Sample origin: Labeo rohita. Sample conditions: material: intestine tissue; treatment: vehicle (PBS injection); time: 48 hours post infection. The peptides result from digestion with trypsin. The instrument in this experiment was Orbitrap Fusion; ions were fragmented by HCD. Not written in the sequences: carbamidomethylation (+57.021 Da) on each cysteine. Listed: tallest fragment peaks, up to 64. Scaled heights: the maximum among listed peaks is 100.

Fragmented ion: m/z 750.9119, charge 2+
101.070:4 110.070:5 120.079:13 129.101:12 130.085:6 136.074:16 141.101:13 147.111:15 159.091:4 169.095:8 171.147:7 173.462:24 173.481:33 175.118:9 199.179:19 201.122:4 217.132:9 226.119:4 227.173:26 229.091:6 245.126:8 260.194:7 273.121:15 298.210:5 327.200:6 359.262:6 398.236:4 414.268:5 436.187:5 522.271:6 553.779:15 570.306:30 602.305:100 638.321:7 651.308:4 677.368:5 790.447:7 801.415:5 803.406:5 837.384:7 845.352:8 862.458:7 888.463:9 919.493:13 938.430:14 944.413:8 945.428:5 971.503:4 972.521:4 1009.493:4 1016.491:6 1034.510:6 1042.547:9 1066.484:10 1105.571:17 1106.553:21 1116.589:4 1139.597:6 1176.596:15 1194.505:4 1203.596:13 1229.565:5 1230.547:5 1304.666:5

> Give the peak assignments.
y1 (147.111), y2 (260.194), y3 (359.262), y8 (862.458), y9 (1009.493), y10 (1106.553), y10^2 (553.779), y11 (1203.596), y11^2 (602.305), b2 (227.173), b3 (298.210), y1-H2O (129.101), y1-NH3 (130.085), y10-CH4SO (1042.547), y11-CH4SO (1139.597), y11-CH4SO^2 (570.306), a2 (199.179)

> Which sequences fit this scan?
LLAPPM(+15.99)GTVMDVLK
Probability: 0.95

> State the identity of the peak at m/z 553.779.
The peak at m/z 553.779 belongs to y10^2, i.e. the last 10 residues (PMGTVMDVLK), charge 2+.

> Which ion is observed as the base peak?
The m/z 602.305 peak is y11^2, meaning the last 11 residues (PPMGTVMDVLK), charge 2+.

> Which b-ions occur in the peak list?
b2 and b3.